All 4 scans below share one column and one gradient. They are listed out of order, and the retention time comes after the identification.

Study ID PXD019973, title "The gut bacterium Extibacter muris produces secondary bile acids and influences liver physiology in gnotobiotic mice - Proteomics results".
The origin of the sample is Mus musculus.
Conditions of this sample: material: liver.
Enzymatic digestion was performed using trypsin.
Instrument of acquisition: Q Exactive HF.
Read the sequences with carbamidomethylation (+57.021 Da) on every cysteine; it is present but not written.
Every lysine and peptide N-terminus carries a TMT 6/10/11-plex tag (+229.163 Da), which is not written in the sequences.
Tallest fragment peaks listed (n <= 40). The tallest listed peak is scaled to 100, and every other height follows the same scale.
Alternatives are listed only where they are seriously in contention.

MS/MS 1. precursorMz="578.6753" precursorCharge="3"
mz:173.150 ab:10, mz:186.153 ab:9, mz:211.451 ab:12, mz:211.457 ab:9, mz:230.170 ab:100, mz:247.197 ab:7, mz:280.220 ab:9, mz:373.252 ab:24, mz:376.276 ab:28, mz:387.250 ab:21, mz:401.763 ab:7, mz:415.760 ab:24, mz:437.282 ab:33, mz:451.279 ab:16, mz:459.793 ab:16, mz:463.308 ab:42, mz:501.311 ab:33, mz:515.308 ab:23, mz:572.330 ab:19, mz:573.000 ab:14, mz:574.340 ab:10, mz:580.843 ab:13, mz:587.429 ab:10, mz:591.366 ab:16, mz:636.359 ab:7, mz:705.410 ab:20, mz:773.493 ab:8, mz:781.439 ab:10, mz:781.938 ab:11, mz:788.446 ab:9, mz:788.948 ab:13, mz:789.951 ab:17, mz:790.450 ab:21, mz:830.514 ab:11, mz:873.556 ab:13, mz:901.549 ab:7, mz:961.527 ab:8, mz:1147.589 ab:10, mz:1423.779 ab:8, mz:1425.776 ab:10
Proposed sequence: KGEGAQNQSK
Confidence: 99%
Peak annotations: 230.170 cleaved tag, 376.276 y1, 387.250 b3++, 415.760 b4++, 451.279 b5++, 463.308 y2, 515.308 b6++, 572.330 b7++, 573.000 p-NH3+++, 574.340 y3-NH3, 587.429 b1, 591.366 y3, 636.359 b8++, 705.410 y4, 773.493 b3, 830.514 b4, 873.556 a5, 901.549 b5, 961.527 y7, 1147.589 y9
tR = 23.6 min

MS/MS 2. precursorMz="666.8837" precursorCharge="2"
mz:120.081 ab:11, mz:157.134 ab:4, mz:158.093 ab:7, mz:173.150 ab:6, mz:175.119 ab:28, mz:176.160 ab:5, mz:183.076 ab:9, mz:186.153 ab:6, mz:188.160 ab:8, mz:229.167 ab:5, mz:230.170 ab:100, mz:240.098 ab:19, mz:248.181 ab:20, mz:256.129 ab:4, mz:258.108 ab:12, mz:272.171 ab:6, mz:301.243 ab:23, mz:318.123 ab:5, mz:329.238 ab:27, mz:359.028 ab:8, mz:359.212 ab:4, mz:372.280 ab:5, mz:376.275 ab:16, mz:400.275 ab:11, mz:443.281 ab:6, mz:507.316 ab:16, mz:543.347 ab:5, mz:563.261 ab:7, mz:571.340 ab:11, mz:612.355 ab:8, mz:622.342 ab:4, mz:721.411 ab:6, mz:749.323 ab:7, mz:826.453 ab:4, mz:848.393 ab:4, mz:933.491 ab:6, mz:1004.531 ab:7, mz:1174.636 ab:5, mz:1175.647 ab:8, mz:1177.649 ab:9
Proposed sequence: VAPDVDMK
Confidence: 99%
Peak annotations: 230.170 cleaved tag, 301.243 a1, 329.238 b1, 372.280 a2, 376.275 y1, 400.275 b2, 507.316 y2, 612.355 b4, 622.342 y3, 721.411 y4, 826.453 b6, 933.491 y6, 1004.531 y7
tR = 56.8 min

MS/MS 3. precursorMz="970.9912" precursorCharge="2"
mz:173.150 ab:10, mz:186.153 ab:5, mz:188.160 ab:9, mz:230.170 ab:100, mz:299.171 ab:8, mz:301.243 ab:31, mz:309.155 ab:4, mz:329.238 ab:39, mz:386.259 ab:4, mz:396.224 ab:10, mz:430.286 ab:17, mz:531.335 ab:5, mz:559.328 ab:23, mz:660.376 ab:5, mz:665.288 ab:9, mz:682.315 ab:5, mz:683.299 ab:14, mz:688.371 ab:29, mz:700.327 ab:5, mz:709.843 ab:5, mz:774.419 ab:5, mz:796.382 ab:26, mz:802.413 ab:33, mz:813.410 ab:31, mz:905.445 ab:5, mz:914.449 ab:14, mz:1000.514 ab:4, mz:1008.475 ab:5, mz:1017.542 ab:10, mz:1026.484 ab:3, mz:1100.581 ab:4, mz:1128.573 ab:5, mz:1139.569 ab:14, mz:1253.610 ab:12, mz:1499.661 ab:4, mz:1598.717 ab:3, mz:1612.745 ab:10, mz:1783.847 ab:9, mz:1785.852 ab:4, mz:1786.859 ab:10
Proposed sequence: VTEENPTQPPSREDL
Confidence: 99%
Peak annotations: 230.170 cleaved tag, 301.243 a1, 329.238 b1, 430.286 b2, 531.335 a3, 559.328 b3, 660.376 a4, 682.315 int. PPSRED, 688.371 b4, 774.419 a5, 796.382 y7-NH3, 802.413 b5, 813.410 y7, 905.445 b14++, 1000.514 b7, 1100.581 a8, 1128.573 b8, 1139.569 y10, 1253.610 y11, 1612.745 y14
tR = 53.2 min

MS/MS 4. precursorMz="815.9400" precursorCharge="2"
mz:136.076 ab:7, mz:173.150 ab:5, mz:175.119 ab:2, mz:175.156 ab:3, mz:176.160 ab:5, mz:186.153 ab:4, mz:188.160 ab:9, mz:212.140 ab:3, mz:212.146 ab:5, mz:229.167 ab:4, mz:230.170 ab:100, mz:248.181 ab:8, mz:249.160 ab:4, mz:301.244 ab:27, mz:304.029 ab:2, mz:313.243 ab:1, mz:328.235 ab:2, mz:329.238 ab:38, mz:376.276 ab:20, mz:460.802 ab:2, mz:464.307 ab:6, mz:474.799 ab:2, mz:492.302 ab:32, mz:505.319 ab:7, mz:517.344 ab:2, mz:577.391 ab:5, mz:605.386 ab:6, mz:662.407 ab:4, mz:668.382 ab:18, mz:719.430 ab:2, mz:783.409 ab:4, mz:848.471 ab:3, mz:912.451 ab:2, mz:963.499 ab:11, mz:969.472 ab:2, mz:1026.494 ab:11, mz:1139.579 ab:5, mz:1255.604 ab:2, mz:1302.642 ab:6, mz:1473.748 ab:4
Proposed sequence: VYIGGEDYEK
Confidence: 99%
Peak annotations: 136.076 immonium Y, 230.170 cleaved tag, 301.244 a1, 329.238 b1, 376.276 y1, 464.307 a2, 492.302 b2, 505.319 y2, 577.391 a3, 605.386 b3, 662.407 b4, 668.382 y3, 719.430 b5, 783.409 y4, 848.471 b6, 912.451 y5, 963.499 b7, 969.472 y6, 1026.494 y7, 1139.579 y8, 1255.604 b9, 1302.642 y9
tR = 63.8 min